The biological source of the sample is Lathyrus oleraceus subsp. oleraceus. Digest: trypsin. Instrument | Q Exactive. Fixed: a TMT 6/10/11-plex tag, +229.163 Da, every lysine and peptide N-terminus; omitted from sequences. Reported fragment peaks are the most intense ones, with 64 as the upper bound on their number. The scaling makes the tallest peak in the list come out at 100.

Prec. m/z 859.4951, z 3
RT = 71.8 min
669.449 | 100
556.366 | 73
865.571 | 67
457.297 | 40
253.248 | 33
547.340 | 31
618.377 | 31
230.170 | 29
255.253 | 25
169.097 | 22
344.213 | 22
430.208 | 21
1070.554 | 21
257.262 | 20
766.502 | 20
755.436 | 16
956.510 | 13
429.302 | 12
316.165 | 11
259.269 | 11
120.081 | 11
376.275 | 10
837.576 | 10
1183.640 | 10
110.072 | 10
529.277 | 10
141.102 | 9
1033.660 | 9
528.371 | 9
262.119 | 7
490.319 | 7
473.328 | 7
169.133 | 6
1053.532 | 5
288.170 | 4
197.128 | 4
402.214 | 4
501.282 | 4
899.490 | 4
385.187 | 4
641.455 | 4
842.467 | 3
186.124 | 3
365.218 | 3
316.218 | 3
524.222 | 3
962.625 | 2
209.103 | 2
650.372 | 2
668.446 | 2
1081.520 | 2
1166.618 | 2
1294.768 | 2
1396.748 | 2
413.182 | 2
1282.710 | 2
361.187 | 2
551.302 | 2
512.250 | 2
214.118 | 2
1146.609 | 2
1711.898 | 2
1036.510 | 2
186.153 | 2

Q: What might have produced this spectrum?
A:
- NLVLPVPAFNVINGGSHAGNK (secure)

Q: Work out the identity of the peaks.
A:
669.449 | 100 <b4>
556.366 | 73 <b3>
865.571 | 67 <b6>
457.297 | 40 <b2>
253.248 | 33 <none>
547.340 | 31 <y3>
618.377 | 31 <y4>
230.170 | 29 <intact tag>
255.253 | 25 <none>
169.097 | 22 <PA internal>
344.213 | 22 <b1>
430.208 | 21 <PAFN internal>
1070.554 | 21 <y9>
257.262 | 20 <none>
766.502 | 20 <b5>
755.436 | 16 <y5>
956.510 | 13 <y8>
429.302 | 12 <a2>
316.165 | 11 <PAF internal>
259.269 | 11 <none>
120.081 | 11 <imm. F>
376.275 | 10 <y1>
837.576 | 10 <a6>
1183.640 | 10 <y10>
110.072 | 10 <imm. H>
529.277 | 10 <PAFNV internal>
141.102 | 9 <PA-CO internal>
1033.660 | 9 <b8>
528.371 | 9 <a3>
262.119 | 7 <FN internal>
490.319 | 7 <y2>
473.328 | 7 <none>
169.133 | 6 <PV-CO internal>
1053.532 | 5 <y9-NH3>
288.170 | 4 <none>
197.128 | 4 <PV internal>
402.214 | 4 <none>
501.282 | 4 <none>
899.490 | 4 <y7>
385.187 | 4 <none>
641.455 | 4 <a4>
842.467 | 3 <y6>
186.124 | 3 <NV-CO internal>
365.218 | 3 <PVPA internal>
316.218 | 3 <a1>
524.222 | 3 <none>
962.625 | 2 <b7>
209.103 | 2 <HA internal>
650.372 | 2 <none>
668.446 | 2 <none>
1081.520 | 2 <none>
1166.618 | 2 <y10-NH3>
1294.768 | 2 <b10>
1396.748 | 2 <y12>
413.182 | 2 <none>
1282.710 | 2 <y11>
361.187 | 2 <FNV internal>
551.302 | 2 <none>
512.250 | 2 <none>
214.118 | 2 <NV internal>
1146.609 | 2 <none>
1711.898 | 2 <y15>
1036.510 | 2 <none>
186.153 | 2 <none>

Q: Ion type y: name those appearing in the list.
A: y1, y2, y3, y4, y5, y6, y7, y8, y9, y10, y11, y12 and y15.

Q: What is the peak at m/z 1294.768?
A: The m/z 1294.768 peak is b10, meaning the first 10 residues (NLVLPVPAFN), charge 1+.

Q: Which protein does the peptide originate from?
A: phosphopyruvate hydratase (KIW84_031434, A0A9D4XT24, Pisum sativum), residues 147 to 167.